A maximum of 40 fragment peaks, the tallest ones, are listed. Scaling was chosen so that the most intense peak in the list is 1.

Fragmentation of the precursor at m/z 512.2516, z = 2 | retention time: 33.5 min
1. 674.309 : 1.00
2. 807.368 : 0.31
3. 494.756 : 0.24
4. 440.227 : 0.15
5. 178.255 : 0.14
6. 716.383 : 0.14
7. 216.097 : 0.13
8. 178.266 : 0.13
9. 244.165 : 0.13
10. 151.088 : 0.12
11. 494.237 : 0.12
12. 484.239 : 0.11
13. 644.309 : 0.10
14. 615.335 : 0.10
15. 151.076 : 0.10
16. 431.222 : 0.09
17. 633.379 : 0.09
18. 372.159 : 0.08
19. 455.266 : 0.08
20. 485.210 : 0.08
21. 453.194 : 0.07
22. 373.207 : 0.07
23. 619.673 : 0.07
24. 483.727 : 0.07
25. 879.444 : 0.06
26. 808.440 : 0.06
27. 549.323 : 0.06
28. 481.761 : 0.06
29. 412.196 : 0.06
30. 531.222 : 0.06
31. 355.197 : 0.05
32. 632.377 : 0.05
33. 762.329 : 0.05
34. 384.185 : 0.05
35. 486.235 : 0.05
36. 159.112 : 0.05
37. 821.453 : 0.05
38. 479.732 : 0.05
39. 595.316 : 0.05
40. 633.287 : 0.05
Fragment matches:
y2	244.17
y3	373.21
y5	615.34
y6	716.38
y7	879.44
y7++	440.23
y3-H2O	355.20
y4-H2O	484.24
y7-H2O++	431.22
b6-H2O	633.29
b7-H2O	762.33
Peptide: GSYTLEEPK
Assignment confidence: 0.99
Formula: C45H70N10O17
Bonds covered: 5 of 8
Species: Homo sapiens
Order not shown by the fragments: G1-S2, L5-E6, P8-K9

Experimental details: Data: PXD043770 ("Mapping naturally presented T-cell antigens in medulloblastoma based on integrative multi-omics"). Species sampled: Homo sapiens. The sample: material: brain tumor tissue; clinical group: medulloblastoma; extract: HLA class I immunoprecipitation (W6/32). No protease digestion was performed before the peptides were measured. The fragmentation method was CID, and the measurements were made on Orbitrap Fusion Lumos.